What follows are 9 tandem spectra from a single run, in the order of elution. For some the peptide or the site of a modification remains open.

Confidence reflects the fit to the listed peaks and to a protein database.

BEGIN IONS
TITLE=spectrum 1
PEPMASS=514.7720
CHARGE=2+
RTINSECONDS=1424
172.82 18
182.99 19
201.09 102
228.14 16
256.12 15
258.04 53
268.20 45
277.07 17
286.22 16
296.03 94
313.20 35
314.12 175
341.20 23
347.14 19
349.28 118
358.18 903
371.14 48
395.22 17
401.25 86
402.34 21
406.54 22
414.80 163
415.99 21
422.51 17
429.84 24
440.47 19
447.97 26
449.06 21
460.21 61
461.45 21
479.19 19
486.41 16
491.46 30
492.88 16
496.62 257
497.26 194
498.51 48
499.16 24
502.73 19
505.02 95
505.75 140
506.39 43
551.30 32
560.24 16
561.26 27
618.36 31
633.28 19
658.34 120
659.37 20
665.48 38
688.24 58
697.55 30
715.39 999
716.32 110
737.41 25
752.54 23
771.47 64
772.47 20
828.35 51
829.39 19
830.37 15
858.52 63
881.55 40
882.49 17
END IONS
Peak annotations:
347.14,y3 +RGD
460.21,y4 +I
561.26,y5 +T
618.36,y6 +G
715.39,y7 +P
358.18,y7^2
828.35,y8 +L
414.80,y8^2
201.09,b2 +EA
314.12,b3 +L
349.28,y7-H2O^2
296.03,b3-H2O
551.30,b6-H2O
505.75,prec-H2O^2
716.32,y7+i
829.39,y8+i
Candidate peptides:
1) EALPGTIRGD [99%]
Chemical formula: C43H73N13O16 | Monoisotopic mass: 1027.5298 Da | Share of listed intensity explained: 61% | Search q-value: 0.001

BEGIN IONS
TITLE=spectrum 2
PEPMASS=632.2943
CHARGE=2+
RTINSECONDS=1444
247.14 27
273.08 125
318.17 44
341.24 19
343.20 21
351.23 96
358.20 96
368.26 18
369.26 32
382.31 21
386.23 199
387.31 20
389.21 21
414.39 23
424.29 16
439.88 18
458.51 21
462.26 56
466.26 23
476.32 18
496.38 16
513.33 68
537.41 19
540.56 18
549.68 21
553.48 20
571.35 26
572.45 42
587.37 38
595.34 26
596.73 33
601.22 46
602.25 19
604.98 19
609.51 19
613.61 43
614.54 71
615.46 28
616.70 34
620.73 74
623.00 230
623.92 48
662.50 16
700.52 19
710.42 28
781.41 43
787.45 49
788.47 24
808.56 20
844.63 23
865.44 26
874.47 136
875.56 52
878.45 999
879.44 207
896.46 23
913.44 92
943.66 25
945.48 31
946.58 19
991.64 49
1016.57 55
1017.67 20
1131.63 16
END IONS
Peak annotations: -
Candidate peptides: none found

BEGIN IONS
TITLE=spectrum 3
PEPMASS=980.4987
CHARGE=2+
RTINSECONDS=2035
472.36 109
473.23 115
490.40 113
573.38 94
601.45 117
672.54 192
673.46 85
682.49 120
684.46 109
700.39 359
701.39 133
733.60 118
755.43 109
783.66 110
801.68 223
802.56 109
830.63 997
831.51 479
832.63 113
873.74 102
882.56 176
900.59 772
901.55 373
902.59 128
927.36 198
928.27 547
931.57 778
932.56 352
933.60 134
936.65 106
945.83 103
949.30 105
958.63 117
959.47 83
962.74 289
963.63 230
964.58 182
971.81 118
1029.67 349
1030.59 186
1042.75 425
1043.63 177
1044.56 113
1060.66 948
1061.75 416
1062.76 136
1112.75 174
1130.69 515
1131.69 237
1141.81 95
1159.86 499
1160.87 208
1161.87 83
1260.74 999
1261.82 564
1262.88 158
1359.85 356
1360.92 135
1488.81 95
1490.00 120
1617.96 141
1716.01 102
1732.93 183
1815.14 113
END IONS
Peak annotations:
490.40,y4
733.60,y7 +GGE
830.63,y8 +P
931.57,y9 +T
1060.66,y10 +Q(deam)
1159.86,y11 +V
1260.74,y12 +T
1359.85,y13 +V
1488.81,y14 +E
1617.96,y15 +E
1732.93,y16 +D
472.36,b4
601.45,b5 +E
700.39,b6 +V
900.59,b8 +TV
1029.67,b9 +Q(deam)
1130.69,b10 +T
682.49,b6-H2O
882.56,b8-H2O
1112.75,b10-H2O
573.38,a5
672.54,a6
801.68,b15^2 or b7
971.81,prec-H2O^2
701.39,b6+i
831.51,y8+i
901.55,b8+i
932.56,y9+i
1030.59,b9+i
1061.75,y10+i
1131.69,b10+i
1160.87,y11+i
1261.82,y12+i
1360.92,y13+i
Candidate peptides:
1) KVDEEVTVQ(deam)TPGGEMLVK [98%]
Chemical formula: C84H142N20O31S | Monoisotopic mass: 1958.9871 Da | Share of listed intensity explained: 72% | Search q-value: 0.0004

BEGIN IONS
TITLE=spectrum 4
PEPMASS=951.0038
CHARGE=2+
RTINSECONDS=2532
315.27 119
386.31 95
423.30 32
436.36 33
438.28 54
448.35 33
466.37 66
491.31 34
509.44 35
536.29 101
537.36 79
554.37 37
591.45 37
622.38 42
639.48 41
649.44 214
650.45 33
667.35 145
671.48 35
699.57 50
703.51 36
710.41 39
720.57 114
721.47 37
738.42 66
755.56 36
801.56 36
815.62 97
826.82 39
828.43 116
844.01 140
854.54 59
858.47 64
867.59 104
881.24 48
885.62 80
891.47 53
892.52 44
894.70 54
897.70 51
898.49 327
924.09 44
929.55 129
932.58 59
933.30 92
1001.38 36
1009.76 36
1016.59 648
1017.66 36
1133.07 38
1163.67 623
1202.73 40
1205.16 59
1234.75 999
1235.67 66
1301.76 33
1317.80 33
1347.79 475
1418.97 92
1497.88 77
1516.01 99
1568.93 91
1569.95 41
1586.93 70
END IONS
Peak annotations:
315.27,y3 +PAK
386.31,y4 +A
699.57,y7 +DVV
828.43,y8 +E
929.55,y9 +T
1016.59,y10 +S
1163.67,y11 +F
1234.75,y12 +A
1347.79,y13 +I
1418.97,y14 +A
815.62,y16^2 +PN
844.01,y17^2 +G
894.70,y18^2 +T
554.37,b6
667.35,b7 +I
738.42,b8 +A
885.62,b9 +F
1202.73,b12 +STE
1317.80,b13 +D
1516.01,b15 +VV
1586.93,b16 +A
466.37,b5-NH3
536.29,b6-H2O
649.44,b7-H2O
720.57,b8-H2O
867.59,b9-H2O
1497.88,b15-H2O
1568.93,b16-H2O
639.48,a7
1017.66,y10+i
1235.67,y12+i
Candidate peptides:
1) LTGPNAIAFSTEDVVAPAK [99%]
Chemical formula: C85H137N21O28 | Monoisotopic mass: 1899.9942 Da | Share of listed intensity explained: 74% | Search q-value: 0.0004

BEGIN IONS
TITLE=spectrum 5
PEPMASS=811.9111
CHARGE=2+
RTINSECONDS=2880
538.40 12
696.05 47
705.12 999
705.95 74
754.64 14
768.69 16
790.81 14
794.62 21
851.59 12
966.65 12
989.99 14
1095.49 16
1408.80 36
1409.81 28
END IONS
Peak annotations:
538.40,y4
851.59,y7 +SIL
966.65,y8 +D
1408.80,y12
705.12,y12^2
696.05,y12-H2O^2
1409.81,y12+i
Candidate peptides:
1) TLPTDEDSILEYVK [90%]
Chemical formula: C72H115N15O27 | Monoisotopic mass: 1621.8087 Da | Share of listed intensity explained: 87% | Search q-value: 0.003

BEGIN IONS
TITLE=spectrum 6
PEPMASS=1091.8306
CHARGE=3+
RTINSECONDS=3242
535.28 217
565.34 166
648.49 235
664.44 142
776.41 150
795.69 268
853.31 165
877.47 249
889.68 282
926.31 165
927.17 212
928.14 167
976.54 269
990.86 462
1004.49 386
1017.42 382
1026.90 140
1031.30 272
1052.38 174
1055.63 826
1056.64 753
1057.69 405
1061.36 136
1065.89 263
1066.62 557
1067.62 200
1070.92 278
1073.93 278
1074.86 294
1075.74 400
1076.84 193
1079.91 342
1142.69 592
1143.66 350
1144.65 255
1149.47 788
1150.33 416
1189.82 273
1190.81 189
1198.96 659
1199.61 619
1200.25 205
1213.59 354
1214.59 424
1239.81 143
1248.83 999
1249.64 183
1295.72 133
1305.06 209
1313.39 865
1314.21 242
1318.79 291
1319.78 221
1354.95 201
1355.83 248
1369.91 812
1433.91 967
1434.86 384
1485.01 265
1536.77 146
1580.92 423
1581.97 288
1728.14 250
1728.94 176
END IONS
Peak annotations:
565.34,y5
664.44,y6 +V
1055.63,y9 +PYM
1142.69,y10 +S
1213.59,y11 +A
1433.91,y13 +GY
853.31,y15^2 +DR
1149.47,y20^2
1198.96,y21^2 +V
1248.83,y22^2 +V
1313.39,y23^2 +E
1369.91,y24^2 +L
1485.01,y26^2 +TE
877.47,b8
976.54,b9 +V
1031.30,b18^2
1066.62,b19^2 +A
795.69,y14^2 or y7
1143.66,y10+i
1434.86,y13+i
Candidate peptides:
1) GFTTELEVVEGMQ(deam)FDRGYASPYMVTDSDK [80%]
2) anything else [20%]

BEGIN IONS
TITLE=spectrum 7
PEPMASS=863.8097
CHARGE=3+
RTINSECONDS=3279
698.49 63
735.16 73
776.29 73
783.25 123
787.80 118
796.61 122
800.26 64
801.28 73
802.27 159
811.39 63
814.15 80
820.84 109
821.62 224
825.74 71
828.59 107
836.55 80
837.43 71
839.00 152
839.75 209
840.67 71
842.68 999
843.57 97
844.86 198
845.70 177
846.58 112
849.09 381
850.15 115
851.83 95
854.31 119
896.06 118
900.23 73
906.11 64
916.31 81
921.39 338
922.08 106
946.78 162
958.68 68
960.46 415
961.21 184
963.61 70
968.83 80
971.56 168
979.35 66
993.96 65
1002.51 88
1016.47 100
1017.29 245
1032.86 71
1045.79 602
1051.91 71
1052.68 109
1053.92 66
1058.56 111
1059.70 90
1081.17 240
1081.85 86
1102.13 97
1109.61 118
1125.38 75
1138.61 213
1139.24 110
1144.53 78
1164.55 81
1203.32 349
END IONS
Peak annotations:
783.25,y14^2
839.75,y15^2 +I
896.06,y16^2 +I
960.46,y17^2 +Q(deam)
1017.29,y18^2 +I
1045.79,y19^2 +G
1081.17,y20^2 +A
1138.61,y21^2 +D
1203.32,y22^2 +E
Candidate peptides:
1) ALEDAGIQ(deam)IIQVDEPALREGLPLK [50%]
2) ALEDAGIQIIQ(deam)VDEPALREGLPLK [30%]
3) anything else [20%]

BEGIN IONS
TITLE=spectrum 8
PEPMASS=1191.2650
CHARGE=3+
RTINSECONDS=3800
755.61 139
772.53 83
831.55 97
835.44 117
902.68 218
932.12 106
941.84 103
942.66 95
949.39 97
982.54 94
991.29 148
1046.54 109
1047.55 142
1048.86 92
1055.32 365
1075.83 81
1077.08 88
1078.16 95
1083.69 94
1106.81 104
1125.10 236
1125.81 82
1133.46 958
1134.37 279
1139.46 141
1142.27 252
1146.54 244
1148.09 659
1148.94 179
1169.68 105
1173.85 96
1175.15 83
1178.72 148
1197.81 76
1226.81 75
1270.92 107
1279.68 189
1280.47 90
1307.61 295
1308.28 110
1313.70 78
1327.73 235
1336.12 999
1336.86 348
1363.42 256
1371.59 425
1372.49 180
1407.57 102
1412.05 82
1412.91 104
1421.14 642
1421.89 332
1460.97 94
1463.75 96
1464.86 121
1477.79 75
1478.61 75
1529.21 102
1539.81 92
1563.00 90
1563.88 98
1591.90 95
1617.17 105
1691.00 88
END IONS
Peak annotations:
831.55,y8
902.68,y9 +A
1178.72,y11 +YI
1307.61,y12 +E
1463.75,y14 +GV
1591.90,y15 +Q
1691.00,y16 +V
755.61,b16^2
941.84,b19^2 +ENE
991.29,b20^2 +V
1055.32,b21^2 +Q
1083.69,b22^2 +G
1133.46,b23^2 +V
1197.81,b24^2 +E
1336.12,b26^2 +YI
1371.59,b27^2 +A
1421.14,b28^2 +V
1477.79,b29^2 +N
Candidate peptides:
1) VIGVGGGGNNAVNRMIENEVQGVEYIAVNTDAQAL [90%]
Chemical formula: C151H247N45O53S | Monoisotopic mass: 3570.7737 Da | Share of listed intensity explained: 43% | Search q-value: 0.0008

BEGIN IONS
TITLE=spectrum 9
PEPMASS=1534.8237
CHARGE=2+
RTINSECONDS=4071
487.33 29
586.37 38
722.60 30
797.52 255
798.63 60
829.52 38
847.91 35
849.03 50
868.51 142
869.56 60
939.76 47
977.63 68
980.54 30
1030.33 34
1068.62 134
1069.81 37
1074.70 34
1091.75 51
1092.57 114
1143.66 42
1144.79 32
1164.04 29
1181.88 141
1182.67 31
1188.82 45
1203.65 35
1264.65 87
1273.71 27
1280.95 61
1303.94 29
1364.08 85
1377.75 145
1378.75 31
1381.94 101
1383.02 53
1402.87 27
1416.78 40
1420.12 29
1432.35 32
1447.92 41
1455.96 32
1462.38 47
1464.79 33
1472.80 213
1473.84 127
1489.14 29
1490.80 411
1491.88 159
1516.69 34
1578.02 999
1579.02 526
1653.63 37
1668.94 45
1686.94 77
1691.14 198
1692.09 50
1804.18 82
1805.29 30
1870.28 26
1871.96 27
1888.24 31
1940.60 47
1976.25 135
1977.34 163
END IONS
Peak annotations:
487.33,y4
586.37,y5 +V
797.52,y7 +PN
868.51,y8 +A
939.76,y9 +A
1068.62,y10 +E
1181.88,y11 +I
1280.95,y12 +V
1381.94,y13 +T
1578.02,y15 +PV
1691.14,y16 +I
1804.18,y17 +L
1976.25,y19 +GD
977.63,b9
1092.57,b10 +N(deam)
1264.65,b12 +GD
1377.75,b13 +L
1490.80,b14 +I
1686.94,b16 +PV
1074.70,b10-H2O
1472.80,b14-H2O
1668.94,b16-H2O
798.63,y7+i
869.56,y8+i
1069.81,y10+i
1378.75,b13+i
1383.02,y13+i
1473.84,b14-H2O+i
1491.88,b14+i
1579.02,y15+i
1692.09,y16+i
1805.29,y17+i
1977.34,y19+i
Candidate peptides:
1) IGMTQVFAEN(deam)GDLIPVTVIEAAPNVVLQK with an M+1 precursor [90%]
Chemical formula: C138H227N33O43S | Monoisotopic mass: 3066.6311 Da | Share of listed intensity explained: 81%

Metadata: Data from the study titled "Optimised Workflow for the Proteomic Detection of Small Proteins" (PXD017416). Sample source (organism): Bacillus subtilis subsp. subtilis str. 168. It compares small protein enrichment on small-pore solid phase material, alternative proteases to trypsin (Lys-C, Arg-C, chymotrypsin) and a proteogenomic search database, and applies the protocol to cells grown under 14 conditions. Cells sonicated; optional small-protein enrichment on 8.5 nm pore styrene-divinylbenzene resin; TCEP/iodoacetamide; digestion with trypsin, Lys-C or Arg-C (RapiGest in main experiment); C18 tips; nanoLC C18 20 cm; top20 CID on Orbitrap Elite or top10 HCD on Q Exactive. Sample conditions: strain: 168 trp+; material: cells (intracellular proteins); extract: Lys-C digest; method: LTQ Orbitrap Elite, CID. The digestion used trypsin. The fragments were produced by CID. Expect fragment mass errors of up to 0.5 m/z.